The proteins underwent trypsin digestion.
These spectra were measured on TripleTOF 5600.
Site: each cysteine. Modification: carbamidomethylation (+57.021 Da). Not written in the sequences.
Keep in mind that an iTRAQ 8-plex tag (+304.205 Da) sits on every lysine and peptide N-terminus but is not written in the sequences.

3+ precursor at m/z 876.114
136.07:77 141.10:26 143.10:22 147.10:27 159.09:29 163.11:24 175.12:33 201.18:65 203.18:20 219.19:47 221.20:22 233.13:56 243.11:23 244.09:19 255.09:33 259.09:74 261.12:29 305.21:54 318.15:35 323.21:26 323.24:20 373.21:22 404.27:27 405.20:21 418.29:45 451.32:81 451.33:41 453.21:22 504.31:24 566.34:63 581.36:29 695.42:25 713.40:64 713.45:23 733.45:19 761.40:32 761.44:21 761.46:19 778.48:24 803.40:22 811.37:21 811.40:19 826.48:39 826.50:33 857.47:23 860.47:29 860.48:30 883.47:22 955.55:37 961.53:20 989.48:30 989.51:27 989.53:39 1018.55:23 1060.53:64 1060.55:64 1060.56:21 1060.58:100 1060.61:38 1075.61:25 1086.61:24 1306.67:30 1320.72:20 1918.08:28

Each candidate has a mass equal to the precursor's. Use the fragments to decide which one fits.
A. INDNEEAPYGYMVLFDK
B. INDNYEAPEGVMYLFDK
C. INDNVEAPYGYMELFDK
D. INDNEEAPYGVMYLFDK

Answer C: INDNVEAPYGYMELFDK.

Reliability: secure
Matched peaks: y1 451.32; imm(Y) 136.07; y3 713.40; y2 566.34; b1 418.29; b6 989.53; y5 955.55; internal-PYG 318.15; y4 826.50; b4 761.40; b5 860.48; y8 1306.67; b7 1060.56; a6 961.53